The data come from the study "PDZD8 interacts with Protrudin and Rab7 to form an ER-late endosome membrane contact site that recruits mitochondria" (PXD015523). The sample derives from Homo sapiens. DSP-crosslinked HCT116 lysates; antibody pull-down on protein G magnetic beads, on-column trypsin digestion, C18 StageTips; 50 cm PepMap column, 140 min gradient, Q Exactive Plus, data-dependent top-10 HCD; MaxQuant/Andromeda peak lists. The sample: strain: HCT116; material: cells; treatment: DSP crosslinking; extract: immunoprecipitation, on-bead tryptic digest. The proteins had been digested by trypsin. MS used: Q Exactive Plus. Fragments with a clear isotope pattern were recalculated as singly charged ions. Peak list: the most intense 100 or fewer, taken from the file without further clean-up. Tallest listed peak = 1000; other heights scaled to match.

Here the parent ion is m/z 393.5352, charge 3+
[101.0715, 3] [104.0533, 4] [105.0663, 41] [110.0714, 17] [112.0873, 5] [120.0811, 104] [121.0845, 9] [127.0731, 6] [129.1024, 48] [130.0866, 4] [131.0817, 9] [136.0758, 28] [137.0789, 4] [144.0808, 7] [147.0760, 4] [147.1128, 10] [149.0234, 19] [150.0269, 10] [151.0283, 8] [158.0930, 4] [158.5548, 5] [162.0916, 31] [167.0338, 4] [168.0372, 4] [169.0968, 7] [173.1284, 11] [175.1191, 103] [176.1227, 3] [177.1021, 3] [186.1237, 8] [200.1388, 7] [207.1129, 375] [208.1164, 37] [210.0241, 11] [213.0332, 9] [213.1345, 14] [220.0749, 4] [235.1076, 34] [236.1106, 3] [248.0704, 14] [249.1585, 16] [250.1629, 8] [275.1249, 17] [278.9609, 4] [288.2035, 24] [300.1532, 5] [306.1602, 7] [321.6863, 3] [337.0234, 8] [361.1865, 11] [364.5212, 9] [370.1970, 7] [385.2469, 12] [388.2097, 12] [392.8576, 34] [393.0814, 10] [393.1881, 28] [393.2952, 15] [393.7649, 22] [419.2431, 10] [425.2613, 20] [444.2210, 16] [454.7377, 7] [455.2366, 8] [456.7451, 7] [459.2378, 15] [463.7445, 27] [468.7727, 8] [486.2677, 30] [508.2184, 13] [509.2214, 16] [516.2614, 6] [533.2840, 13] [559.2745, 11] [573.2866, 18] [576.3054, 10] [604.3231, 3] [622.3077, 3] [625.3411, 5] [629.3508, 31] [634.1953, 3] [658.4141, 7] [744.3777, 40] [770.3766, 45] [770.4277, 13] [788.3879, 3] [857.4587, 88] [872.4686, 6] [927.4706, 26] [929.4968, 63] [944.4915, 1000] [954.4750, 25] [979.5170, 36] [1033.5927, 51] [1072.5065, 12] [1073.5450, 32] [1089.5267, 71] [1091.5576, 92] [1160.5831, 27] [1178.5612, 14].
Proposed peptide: SFSSQRPVDR
How sure: 99%
Other contenders: none found
Chemical formula: C49H79N17O17
Calculated mass: 1177.5840 Da
Precursor mass error: -0.2 ppm
Backbone bonds with an ion: 7 of 9
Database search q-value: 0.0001
Observed mass: 1177.584 Da
Ions assigned:
101.07 immonium Q
112.09 immonium R-NH3
120.08 immonium F
121.08 immonium F iso1
158.09 y1-NH3
175.12 y1
176.12 y1 iso1
207.11 a2
208.12 a2 iso1
235.11 b2
236.11 b2 iso1
321.69 y5 2+
463.74 y8-H2O 2+
486.27 y4
625.34 y5-NH3
770.43 y6
857.46 y7
927.47 y8-NH3
944.49 y8
1073.55 y9-H2O
1091.56 y9